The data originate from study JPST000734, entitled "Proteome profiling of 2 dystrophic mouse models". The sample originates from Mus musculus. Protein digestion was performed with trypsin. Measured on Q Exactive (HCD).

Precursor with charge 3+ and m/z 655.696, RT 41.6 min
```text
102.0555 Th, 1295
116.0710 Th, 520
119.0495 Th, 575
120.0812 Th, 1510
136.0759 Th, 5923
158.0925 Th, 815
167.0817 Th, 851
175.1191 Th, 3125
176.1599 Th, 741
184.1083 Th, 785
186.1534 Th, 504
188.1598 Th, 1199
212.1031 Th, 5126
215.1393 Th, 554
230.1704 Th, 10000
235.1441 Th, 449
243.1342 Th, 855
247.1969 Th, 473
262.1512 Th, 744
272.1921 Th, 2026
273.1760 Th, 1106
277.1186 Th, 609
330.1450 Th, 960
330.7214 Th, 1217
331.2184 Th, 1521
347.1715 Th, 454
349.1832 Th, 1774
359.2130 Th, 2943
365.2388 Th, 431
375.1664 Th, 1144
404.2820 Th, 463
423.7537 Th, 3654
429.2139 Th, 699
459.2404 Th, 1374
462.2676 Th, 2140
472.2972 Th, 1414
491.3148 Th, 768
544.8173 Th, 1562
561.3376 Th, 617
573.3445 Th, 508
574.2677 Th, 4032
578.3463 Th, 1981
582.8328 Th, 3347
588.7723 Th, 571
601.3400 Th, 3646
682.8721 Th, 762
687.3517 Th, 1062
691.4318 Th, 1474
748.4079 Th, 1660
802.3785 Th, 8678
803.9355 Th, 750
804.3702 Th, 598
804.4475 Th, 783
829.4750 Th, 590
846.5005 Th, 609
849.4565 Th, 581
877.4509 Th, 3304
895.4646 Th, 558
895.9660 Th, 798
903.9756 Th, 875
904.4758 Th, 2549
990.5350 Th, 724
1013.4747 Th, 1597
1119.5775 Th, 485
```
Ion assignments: immonium E = 102.0555, immonium F = 120.0812, y1-NH3 = 158.0925, y1 = 175.1191, intact tag = 230.1704, y3²⁺ = 330.7214, a1 = 331.2184, b1 = 359.2130, y5²⁺ = 423.7537, b2 = 472.2972, y7²⁺ = 544.8173, a3 = 573.3445, b3 = 601.3400, y9²⁺ = 682.8721, b4 = 748.4079, y11²⁺ = 803.9355, y5-NH3 = 829.4750, y5 = 846.5005, a5 = 849.4565, b5 = 877.4509, b6 = 990.5350, b7 = 1119.5775
Proposed peptide: [TMT6plex]-ELEFELEGEQK[TMT6plex]R
Estimated confidence: 99%
Elemental formula: C81[13C]8H143N19[15N]2O28
Calculated mass: 1964.0621 Da
Matched intensity: 40%
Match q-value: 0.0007
Protein match: Myosin-3 (Myh3, P13541)
Species: Mus musculus
Residues whose order the peaks leave open: G8-E9, Q10-K11